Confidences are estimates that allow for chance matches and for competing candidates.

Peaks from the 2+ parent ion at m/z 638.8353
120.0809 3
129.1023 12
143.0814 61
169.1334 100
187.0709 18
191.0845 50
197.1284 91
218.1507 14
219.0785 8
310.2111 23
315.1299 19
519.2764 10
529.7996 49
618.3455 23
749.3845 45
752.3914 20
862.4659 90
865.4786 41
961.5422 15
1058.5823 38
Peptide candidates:
1) AM(ox)PVLMVTAEAK | leaning, 80%
2) SMPVLMVTAEAK | doubtful, 10%
The evidence is split between these peptides.
Observed mass: 1275.656 Da
Assignments for the leading candidate:
y1-18 129.1023
internal-PV-28 169.1334
a2 191.0845
internal-PV 197.1284
y2 218.1507
b2 219.0785
internal-PVL 310.2111
y5 519.2764
y10^2 529.7996
y6 618.3455
y7 749.3845
y8 862.4659
y9 961.5422
y10 1058.5823

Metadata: Taxon: Pseudomonas putida KT2440. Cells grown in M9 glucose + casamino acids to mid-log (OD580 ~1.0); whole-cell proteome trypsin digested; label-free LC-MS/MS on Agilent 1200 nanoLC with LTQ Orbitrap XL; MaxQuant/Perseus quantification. The proteins were cleaved with trypsin. Acquired on LTQ Orbitrap XL.